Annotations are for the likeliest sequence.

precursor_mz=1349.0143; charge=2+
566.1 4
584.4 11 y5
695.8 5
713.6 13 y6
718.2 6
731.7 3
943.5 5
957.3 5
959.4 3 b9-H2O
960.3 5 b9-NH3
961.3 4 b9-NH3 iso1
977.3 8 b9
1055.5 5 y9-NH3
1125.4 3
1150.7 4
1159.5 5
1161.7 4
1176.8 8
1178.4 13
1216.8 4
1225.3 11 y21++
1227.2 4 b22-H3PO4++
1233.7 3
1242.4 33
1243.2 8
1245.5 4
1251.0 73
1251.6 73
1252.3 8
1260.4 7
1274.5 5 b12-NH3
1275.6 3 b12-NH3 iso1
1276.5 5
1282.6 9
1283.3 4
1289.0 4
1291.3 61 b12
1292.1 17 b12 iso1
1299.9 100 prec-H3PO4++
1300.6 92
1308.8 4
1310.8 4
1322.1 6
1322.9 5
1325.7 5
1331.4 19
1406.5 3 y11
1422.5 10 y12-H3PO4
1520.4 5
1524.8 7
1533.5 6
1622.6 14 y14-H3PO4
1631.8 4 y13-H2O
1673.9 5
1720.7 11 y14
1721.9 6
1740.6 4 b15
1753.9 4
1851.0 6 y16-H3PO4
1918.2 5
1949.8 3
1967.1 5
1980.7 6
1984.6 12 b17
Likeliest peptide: SC[Carbamidomethyl]NSNADEVAENS[Phospho]S[Phospho]DEDEPKVLK
Assignment confidence: very strong, 99%
Modifications: carbamidomethylation on C2, phosphorylation on S13 and phosphorylation on S14; Chemical formula: C100H163N29O52P2S; Explained intensity: 39%; Backbone bonds with an ion: 6 of 22; Observed mass: 2696.014 Da; Order not fixed by the main ion series: S1-C2, N3-V9, A10-N12, S13-D15, E16-D17, P19-K23

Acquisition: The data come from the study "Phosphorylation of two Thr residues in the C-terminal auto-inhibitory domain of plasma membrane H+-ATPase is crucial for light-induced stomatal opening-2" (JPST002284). The analysed material came from Arabidopsis thaliana. Guard cell protoplasts, TCA precipitation, urea lysis, reduction/alkylation, Lys-C/trypsin digestion, HAMMOC titania phosphopeptide enrichment, nanoLC C18 (80 min gradient), LTQ-Orbitrap DDA. Recorded for this sample: material: guard cell protoplasts; extract: phosphopeptide enrichment (HAMMOC titania). enzyme=trypsin. Recorded on LTQ Orbitrap. Fragment m/z values are accurate only to about 0.5.